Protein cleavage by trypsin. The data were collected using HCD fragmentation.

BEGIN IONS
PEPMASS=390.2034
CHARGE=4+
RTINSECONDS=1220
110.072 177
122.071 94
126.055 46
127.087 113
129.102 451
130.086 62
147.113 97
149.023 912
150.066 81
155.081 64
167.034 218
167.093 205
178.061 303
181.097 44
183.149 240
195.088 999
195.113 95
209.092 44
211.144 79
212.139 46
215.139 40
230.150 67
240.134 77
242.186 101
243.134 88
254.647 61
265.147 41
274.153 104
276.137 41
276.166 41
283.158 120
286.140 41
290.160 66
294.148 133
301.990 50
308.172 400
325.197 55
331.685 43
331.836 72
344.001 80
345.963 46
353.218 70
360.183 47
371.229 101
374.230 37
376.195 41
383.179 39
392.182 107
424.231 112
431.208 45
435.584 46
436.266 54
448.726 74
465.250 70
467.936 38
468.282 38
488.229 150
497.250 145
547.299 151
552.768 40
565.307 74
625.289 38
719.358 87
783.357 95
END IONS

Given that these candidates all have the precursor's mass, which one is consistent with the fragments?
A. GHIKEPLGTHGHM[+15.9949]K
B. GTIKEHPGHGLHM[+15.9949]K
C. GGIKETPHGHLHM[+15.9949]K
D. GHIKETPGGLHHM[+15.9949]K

A - GHIKEPLGTHGHM[+15.9949]K. Matched b and y fragment ions: 16 for A, 4 for B, 4 for C and 11 for D.

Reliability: 0.99
Interpreted peaks:
ion	m/z
imm(H)	110.072
y_1-H2O+	129.102
y_1-NH3+	130.086
y_1+	147.113
a_2+	167.093
internal-PL-CO	183.149
b_2+	195.088
internal-PL	211.144
y_2-CH4SO+	230.150
internal-IK	242.186
b_5-H2O++	274.153
y_2-H2O+	276.137
b_5++	283.158
b_3-H2O+	290.160
y_2+	294.148
b_3+	308.172
b_6++	331.685
y_9+++	331.836
internal-IKE-H2O	353.218
y_7-CH4SO++	360.183
internal-IKE	371.229
y_7-H2O++	383.179
y_7++	392.182
y_4-CH4SO+	424.231
y_3+	431.208
b_4+	436.266
y_8++	448.726
y_9-CH4SO++	465.250
internal-IKEP	468.282
y_4+	488.229
y_9++	497.250
b_5-H2O+	547.299
y_10-H2O++	552.768
b_5+	565.307
y_5+	625.289
y_7-CH4SO+	719.358
y_7+	783.357